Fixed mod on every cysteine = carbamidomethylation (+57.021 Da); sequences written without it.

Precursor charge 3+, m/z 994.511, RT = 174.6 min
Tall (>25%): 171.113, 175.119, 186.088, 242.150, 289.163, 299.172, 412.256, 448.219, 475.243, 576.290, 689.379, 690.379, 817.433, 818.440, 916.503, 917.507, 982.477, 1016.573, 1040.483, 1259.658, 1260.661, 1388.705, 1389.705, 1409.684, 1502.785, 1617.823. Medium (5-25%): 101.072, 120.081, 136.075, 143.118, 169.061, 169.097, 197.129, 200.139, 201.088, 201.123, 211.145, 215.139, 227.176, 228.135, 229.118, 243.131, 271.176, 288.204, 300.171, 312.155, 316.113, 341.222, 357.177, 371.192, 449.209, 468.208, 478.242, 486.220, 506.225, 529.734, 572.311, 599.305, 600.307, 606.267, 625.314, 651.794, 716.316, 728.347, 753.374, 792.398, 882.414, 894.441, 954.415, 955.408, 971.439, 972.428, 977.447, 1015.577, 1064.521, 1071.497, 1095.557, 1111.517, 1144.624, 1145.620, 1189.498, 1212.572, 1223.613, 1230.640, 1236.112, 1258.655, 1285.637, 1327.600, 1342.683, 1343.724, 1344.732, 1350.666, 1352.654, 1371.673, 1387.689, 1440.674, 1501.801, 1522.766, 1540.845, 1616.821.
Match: ANILVTELFDTELIGEGALPTYEHAHK
Conf.: 0.90
Molecular formula: C135H209N33O43
Monoisotopic mass: 2980.5182 Da
Explained intensity: 24%
Cleavages seen: 11 of 26
Protein: Protein arginine N-methyltransferase 7 (PRMT7, Q5ZIB9)
Location: 138-164
Species: Gallus gallus
Order not fixed by the main ion series: A1-N2, T6-L8, F9-L13, G17-A18, P20-K27
Fragment matches: 982.477: y8, 1095.557: y9, 1223.613: y11, 1352.654: y12, 1409.684: y13, 1522.766: y14, 1064.521: y19 2+, 1236.112: y22 2+, 1285.637: y23 2+, 186.088: b2, 299.172: b3, 412.256: b4, 475.243: y4-NH3, 753.374: y14-NH3 2+, 169.061: b2-NH3, 271.176: a3, 341.222: int(NIL), 357.177: int(IGEG), 120.081: imm F, 136.075: imm Y
Likely co-fragmented peptide: GLAEDIENEVVQITWNR, 2+, precursor 993.50. Ions: 171.113: b2, 175.119: y1, 242.150: b3, 289.163: y2, 371.192: b4, 486.220: b5, 576.290: y4, 599.305: b6, 689.379: y5, 728.347: b7, 817.433: y6, 916.503: y7, 971.439: b9, 1015.577: y8, 1258.655: y10

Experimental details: For digestion, trypsin was used. Instrument and fragmentation method: Q Exactive, HCD.